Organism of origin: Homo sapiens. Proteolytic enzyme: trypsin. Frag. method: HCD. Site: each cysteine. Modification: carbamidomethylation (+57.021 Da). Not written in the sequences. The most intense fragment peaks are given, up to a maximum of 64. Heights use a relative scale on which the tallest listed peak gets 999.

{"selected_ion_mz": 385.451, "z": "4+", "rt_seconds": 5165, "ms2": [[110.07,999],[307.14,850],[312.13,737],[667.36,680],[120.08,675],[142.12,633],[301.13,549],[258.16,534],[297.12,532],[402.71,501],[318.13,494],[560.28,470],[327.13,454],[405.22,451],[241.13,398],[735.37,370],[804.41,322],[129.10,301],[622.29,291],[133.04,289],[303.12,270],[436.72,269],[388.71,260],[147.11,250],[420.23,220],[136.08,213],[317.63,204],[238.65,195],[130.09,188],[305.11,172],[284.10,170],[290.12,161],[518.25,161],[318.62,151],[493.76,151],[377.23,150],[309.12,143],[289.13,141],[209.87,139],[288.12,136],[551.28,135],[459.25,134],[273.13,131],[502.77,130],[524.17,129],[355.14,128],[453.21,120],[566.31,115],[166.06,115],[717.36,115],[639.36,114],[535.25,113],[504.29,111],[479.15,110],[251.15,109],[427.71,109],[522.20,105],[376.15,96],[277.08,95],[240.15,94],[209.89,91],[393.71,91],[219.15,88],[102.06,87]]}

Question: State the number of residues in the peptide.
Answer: Length: 12 residues.

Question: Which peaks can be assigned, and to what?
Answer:
m/z 147.11: y1
m/z 307.14: y2
m/z 420.23: y3
m/z 535.25: y4
m/z 622.29: y5
m/z 735.37: y6
m/z 436.72: y7++
m/z 518.25: y8++
m/z 258.16: b2
m/z 405.22: b3
m/z 504.29: b4
m/z 667.36: b5
m/z 804.41: b6
m/z 402.71: b6++
m/z 459.25: b7++
m/z 502.77: b8++
m/z 560.28: b9++
m/z 129.10: y1-H2O
m/z 130.09: y1-NH3
m/z 289.13: y2-H2O
m/z 290.12: y2-NH3
m/z 717.36: y6-H2O
m/z 427.71: y7-H2O++
m/z 240.15: b2-H2O
m/z 241.13: b2-NH3
m/z 393.71: b6-H2O++
m/z 493.76: b8-H2O++
m/z 551.28: b9-H2O++
m/z 377.23: a3
m/z 639.36: a5
m/z 251.15: internal HL
m/z 273.13: internal YH-CO
m/z 301.13: internal YH
m/z 453.21: internal HLSD
m/z 566.31: internal RFVY
m/z 110.07: immonium H
m/z 120.08: immonium F
m/z 133.04: immonium C(cam)
m/z 136.08: immonium Y

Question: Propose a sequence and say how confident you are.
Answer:
1) TRFVYHLSDLCK, 99%

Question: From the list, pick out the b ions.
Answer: b2, b3, b4, b5, b6, b7, b8 and b9.

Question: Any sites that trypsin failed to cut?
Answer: Missed cleavage count: 1; located after R2.